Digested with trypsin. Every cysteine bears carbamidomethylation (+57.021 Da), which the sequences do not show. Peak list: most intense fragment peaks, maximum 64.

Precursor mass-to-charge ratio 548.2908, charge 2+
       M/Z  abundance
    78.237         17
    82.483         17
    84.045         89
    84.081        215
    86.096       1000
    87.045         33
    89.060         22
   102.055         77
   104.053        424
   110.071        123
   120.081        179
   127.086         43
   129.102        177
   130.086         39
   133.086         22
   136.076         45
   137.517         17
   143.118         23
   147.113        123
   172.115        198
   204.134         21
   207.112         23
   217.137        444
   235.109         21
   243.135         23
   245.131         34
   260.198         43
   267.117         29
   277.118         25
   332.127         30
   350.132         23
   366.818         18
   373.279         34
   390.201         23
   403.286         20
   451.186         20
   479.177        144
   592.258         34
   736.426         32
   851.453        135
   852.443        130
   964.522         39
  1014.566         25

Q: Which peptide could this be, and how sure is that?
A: MLDSFEILK (confident, 99%)

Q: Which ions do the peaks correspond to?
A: 86.096 imm. L/I | 217.137 a2 | 104.053 imm. M | 84.081 imm. K-NH3 | 120.081 imm. F | 129.102 y1-H2O | 479.177 int DSFE | 851.453 y7 | 147.113 y1 | 84.045 imm. E-H2O | 102.055 imm. E | 260.198 y2 | 130.086 y1-NH3 | 245.131 b2 | 373.279 y3 | 736.426 y6 | 277.118 int FE | 390.201 int FEI | 207.112 int SF-CO | 243.135 int EI | 235.109 int SF

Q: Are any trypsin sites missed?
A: No.